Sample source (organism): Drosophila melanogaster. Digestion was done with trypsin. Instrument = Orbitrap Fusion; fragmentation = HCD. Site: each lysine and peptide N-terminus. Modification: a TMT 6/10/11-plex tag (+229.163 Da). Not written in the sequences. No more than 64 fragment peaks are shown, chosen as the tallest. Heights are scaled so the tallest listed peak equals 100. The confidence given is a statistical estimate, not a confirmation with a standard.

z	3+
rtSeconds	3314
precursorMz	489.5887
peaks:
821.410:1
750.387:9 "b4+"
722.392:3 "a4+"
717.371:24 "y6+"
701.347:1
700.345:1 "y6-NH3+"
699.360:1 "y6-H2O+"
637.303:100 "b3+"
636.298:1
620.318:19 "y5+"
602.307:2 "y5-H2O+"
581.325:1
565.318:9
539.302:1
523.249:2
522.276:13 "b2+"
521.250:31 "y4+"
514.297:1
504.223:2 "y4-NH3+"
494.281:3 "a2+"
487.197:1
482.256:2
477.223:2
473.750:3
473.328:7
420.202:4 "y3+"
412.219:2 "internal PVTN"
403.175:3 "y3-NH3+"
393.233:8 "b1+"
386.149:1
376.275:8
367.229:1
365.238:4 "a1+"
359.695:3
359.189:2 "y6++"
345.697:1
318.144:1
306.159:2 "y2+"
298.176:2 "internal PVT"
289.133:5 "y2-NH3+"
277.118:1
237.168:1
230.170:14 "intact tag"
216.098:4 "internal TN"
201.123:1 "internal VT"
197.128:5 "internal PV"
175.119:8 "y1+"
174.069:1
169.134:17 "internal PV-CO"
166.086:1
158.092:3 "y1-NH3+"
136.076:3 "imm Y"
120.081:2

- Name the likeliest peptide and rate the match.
  YEDIPVTNMR
Conf.: almost certain

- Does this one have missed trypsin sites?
  None were missed.

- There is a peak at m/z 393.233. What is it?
  m/z 393.233 is due to b1+, that is, the first residue (Y), charge 1+.